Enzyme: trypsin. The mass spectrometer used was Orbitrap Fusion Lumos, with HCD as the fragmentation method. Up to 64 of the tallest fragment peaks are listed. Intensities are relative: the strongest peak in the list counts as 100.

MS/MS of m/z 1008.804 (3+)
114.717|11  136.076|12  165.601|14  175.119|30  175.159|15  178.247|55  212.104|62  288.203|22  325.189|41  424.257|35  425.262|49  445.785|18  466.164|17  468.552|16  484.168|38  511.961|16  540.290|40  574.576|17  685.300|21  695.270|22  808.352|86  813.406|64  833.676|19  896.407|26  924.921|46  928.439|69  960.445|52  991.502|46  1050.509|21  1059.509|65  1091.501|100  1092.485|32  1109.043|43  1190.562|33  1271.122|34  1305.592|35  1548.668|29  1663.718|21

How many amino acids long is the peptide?
Length: 27 residues.

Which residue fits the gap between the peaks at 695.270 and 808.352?
It works out to 113.082, which fits leucine or isoleucine (L/I) (residue mass 113.084).

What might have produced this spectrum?
(pyro)-QGAEDPNLVVVAGKDENDVYDC(cam)IDHLR
Posterior probability: 99%

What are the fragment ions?
imm(Y) at 136.076; y1 at 175.119; a3 at 212.104; y2 at 288.203; internal-PNL at 325.189; internal-PNLV at 424.257; y3 at 425.262; b5-H2O at 466.164; b5 at 484.168; y4 at 540.290; b7 at 695.270; b8 at 808.352; y6 at 813.406; y14(2+) at 896.407; y15(2+) at 924.921; y7 at 928.439; y16(2+) at 960.445; y18-H2O(2+) at 1050.509; y18(2+) at 1059.509; y8 at 1091.501; y19(2+) at 1109.043; y9 at 1190.562; y22(2+) at 1271.122; y10 at 1305.592; y12 at 1548.668; y13 at 1663.718